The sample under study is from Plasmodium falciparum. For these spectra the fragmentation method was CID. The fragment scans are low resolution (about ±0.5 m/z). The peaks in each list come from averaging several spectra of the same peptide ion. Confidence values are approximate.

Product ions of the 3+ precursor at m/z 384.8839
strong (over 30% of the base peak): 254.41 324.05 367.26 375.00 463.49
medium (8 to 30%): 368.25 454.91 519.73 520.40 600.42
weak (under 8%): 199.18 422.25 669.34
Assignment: NLHGLEGVVSK
Confidence: good, 90%
Formula: C50H85N15O16
Monoisotopic mass: 1151.6299 Da
Order not fixed by the main ion series: H3-G4, L5-K11
Interpreted peaks:
* 422.25 = b4
* 463.49 = y9²⁺
* 519.73 = y10²⁺
* 600.42 = y6-H2O